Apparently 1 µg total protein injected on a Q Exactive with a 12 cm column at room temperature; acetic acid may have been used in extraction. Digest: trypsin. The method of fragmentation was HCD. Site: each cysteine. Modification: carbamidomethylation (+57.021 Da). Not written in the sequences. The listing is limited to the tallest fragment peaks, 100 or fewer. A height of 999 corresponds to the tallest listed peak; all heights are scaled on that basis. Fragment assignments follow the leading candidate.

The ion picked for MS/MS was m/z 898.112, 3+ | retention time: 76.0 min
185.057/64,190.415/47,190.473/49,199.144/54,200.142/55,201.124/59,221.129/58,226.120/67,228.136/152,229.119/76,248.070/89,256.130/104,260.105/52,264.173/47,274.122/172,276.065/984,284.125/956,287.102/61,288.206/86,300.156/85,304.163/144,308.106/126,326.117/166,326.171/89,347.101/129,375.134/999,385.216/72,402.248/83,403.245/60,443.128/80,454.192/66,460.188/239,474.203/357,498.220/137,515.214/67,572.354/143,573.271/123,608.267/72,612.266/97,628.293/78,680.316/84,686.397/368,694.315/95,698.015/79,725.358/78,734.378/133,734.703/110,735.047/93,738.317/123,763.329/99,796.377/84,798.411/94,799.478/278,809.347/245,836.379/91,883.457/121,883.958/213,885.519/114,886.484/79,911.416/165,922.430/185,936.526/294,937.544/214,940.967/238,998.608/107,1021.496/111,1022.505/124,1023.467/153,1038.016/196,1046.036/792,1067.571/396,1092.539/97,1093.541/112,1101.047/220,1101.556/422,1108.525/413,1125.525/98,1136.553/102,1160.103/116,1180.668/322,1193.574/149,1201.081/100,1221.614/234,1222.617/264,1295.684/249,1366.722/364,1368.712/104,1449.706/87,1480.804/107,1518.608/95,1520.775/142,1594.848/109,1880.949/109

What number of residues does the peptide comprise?
Number of residues: 24.

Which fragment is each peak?
288.206	y2 +IR
402.248	y3 +N
572.354	y5 +GI
686.397	y6 +N
799.478	y7 +I
936.526	y8 +H
1067.571	y9 +M
1180.668	y10 +I
1295.684	y11 +D
1366.722	y12 +A
883.457	y16 2+
1880.949	y17 +D
940.967	y17 2+
1046.036	y19 2+ +PI
276.065	b2 +DC
375.134	b3 +V
474.203	b4 +V
385.216	y3-NH3
1101.047	y20-H2O 2+
1101.556	y20-NH3 2+
248.070	a2
199.144	internal VV
200.142	internal VQ-CO
201.124	internal ID-CO
226.120	internal QP
228.136	internal VQ
229.119	internal ID
260.105	internal CV
287.102	internal GDN
300.156	internal LAD
326.171	internal PID
498.220	internal PIDGD
612.266	internal PIDGDN
883.958	y16 2+ isotope

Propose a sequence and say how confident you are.
1. DCVVQPIDGDNLADIMHINGINIR	secure

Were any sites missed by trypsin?
There are none.

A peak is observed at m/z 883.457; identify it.
mz=883.457; ion=y16 2+; description=the last 16 residues (GDNLADIMHINGINIR), charge 2+

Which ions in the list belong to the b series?
b2, b3 and b4.

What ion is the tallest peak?
m/z: 375.134 | Ion: b3 | Description: the first 3 residues (DCV), charge 1+